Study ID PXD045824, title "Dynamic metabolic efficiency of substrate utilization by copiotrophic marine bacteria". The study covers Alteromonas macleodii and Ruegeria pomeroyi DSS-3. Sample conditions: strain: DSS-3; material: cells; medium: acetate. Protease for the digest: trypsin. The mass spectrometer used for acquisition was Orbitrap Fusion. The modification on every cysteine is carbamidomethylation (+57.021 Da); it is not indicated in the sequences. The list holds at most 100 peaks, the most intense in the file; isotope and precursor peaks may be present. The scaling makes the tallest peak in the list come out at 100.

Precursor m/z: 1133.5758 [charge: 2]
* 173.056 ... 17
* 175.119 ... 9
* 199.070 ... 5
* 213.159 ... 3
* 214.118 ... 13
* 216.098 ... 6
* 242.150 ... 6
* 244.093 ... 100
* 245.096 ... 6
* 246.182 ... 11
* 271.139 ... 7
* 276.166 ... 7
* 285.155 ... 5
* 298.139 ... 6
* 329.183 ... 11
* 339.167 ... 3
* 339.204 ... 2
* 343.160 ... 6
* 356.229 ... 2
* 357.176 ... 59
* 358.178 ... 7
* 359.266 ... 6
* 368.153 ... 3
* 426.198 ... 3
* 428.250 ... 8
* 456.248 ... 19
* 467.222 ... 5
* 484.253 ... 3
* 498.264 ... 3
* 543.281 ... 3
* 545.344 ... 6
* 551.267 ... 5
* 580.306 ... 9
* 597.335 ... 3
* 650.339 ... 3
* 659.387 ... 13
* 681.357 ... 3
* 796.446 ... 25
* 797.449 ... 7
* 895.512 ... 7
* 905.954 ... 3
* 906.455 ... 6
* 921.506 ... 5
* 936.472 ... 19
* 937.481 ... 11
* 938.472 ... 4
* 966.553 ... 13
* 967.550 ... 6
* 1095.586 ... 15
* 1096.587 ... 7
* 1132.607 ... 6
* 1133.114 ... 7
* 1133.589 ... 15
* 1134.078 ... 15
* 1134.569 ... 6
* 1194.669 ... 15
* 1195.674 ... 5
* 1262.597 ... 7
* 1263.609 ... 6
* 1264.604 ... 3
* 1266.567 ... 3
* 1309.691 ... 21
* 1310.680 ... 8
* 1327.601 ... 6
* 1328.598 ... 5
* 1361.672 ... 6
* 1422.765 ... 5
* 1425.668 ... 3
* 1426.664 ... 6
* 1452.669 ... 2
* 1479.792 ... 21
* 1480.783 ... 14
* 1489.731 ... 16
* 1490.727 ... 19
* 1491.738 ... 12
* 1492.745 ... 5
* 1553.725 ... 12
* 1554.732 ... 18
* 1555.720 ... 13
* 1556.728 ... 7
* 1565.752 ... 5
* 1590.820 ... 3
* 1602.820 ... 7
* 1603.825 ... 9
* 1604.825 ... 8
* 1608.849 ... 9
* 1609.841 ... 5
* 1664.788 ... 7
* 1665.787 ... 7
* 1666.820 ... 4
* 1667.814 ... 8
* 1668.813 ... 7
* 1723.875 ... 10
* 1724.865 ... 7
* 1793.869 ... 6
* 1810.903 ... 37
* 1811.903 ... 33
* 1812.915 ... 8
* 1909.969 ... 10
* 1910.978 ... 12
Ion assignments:
m/z 173.056: b2
m/z 213.159: int(LV)
m/z 216.098: a3
m/z 242.150: int(GAL)
m/z 244.093: b3
m/z 245.096: b3 isotope
m/z 246.182: y2
m/z 329.183: a4
m/z 339.167: b4-18
m/z 357.176: b4
m/z 358.178: b4 isotope
m/z 359.266: y3
m/z 428.250: a5
m/z 456.248: b5
m/z 543.281: b6
m/z 545.344: y4
m/z 659.387: y5
m/z 796.446: y6
m/z 797.449: y6 isotope
m/z 895.512: y7
m/z 905.954: y16^2+
m/z 906.455: y16^2+ isotope
m/z 966.553: y8
m/z 967.550: y8 isotope
m/z 1095.586: y9
m/z 1096.587: y9 isotope
m/z 1194.669: y10
m/z 1195.674: y10 isotope
m/z 1309.691: y11
m/z 1422.765: y12
m/z 1452.669: b15-18
m/z 1479.792: y13
m/z 1480.783: y13 isotope
m/z 1590.820: y14-18
m/z 1608.849: y14
m/z 1609.841: y14 isotope
m/z 1723.875: y15
m/z 1724.865: y15 isotope
m/z 1793.869: y16-17
m/z 1810.903: y16
m/z 1811.903: y16 isotope
m/z 1812.915: y16 2nd isotope
m/z 1909.969: y17
m/z 1910.978: y17 isotope
Interpretation: DGALVSDEGLDVEAVHNWIVK (highly likely)
Mods: none; Chemical formula: C100H156N26O34; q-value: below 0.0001; Protein: Glutamate dehydrogenase (SPO1743, Q5LSM4)
Probable co-eluting peptide: VNVGNIIGAVENM[+15.9949]PGTYLETR, 2+, precursor 1132.07. Ions: y1 175.119, b2 214.118, y2 276.166, b5 484.253, b6 597.335, y5 681.357, y12 1425.668, y14 1553.725, y15 1666.820